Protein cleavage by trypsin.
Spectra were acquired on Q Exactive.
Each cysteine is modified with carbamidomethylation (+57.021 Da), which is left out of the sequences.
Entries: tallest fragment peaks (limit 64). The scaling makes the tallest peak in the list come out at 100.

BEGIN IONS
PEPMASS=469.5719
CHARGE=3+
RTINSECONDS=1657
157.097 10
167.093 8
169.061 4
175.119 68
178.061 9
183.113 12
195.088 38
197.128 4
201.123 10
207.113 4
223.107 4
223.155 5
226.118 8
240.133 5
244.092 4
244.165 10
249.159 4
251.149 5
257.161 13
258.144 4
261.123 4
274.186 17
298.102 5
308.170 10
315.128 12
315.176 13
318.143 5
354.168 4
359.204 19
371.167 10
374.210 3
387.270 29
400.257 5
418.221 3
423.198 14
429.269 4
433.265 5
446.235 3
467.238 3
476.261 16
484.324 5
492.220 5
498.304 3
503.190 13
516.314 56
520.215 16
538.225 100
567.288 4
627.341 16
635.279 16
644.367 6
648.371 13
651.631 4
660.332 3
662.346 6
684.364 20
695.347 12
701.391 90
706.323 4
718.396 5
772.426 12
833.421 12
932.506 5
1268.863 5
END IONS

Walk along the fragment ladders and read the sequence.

Precursor m/z = 469.5719, charge = 3+, neutral mass = 1405.694 Da.

y series, read from the C-terminus, starting from water plus a proton (19.018):
y1 175.119: +156.101 = R
y2 274.186: +99.067 = V
y3 387.270: +113.084 = L/I
y4 516.314: +129.044 = E
y5 644.367: +128.053 = Q
y6 701.391: +57.024 = G
y7 772.426: +71.035 = A
Last y ion to whole peptide (MH+): 634.28 = an unassigned stretch

b series, read from the N-terminus, beginning at a proton (1.007):
b2 195.088: +194.081 = a gap (could be G + H, in either order)
b3 308.170: +113.082 = L/I
b4 423.198: +115.028 = D
b5 538.225: +115.027 = D
b6 635.279: +97.054 = P
b7 706.323: +71.044 = A

That gives [194.081 Da]LDDPAGQELVR; these steps do not settle the rest. Read L as L or I.

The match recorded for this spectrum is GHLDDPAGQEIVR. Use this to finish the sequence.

194.081: GH, 194.080 by calculation
Calculated mass 1405.695 Da; observed 1405.694 Da.

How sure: 0.99
Peak annotations: 167.093 (a2), 175.119 (y1), 195.088 (b2), 223.155 (int HL-CO), 226.118 (int PAG), 251.149 (int HL), 257.161 (y2-NH3), 274.186 (y2), 308.170 (b3), 315.128 (int GQE), 318.143 (b6^2), 387.270 (y3), 423.198 (b4), 498.304 (y4-H2O), 516.314 (y4), 520.215 (b5-H2O), 538.225 (b5), 627.341 (y5-NH3), 635.279 (b6), 644.367 (y5), 684.364 (y6-NH3), 701.391 (y6), 706.323 (b7), 772.426 (y7)